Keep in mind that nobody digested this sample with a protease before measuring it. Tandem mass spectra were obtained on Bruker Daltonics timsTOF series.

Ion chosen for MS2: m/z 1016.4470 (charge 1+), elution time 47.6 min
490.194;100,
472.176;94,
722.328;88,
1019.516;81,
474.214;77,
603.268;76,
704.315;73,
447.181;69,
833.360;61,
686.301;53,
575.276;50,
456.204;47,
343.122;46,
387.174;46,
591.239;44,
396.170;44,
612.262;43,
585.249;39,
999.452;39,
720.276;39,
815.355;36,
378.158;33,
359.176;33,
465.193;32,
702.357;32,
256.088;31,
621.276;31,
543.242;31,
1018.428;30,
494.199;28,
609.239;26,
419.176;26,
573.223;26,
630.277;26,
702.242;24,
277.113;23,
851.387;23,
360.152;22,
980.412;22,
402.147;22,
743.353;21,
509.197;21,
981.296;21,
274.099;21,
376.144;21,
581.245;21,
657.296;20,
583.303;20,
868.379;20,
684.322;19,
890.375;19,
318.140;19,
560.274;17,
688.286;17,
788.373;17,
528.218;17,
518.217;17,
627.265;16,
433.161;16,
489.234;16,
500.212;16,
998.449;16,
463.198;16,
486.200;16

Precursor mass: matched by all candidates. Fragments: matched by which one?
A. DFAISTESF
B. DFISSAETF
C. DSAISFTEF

Answer: C, DSAISFTEF. The counts of b and y ions that match are 1 for A, 3 for B and 10 for C.

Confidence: secure, 99%
Interpreted peaks:
396.17: y(3)+
543.24: y(4)+
630.28: y(5)+
743.35: y(6)+
274.10: b(3)+
387.17: b(4)+
474.21: b(5)+
621.28: b(6)+
722.33: b(7)+
851.39: b(8)+
277.11: y(2)-H2O+
378.16: y(3)-H2O+
612.26: y(5)-H2O+
456.20: b(5)-H2O+
603.27: b(6)-H2O+
704.32: b(7)-H2O+
833.36: b(8)-H2O+
998.45: precursor-H2O+
999.45: precursor-NH3+
465.19: int SFTE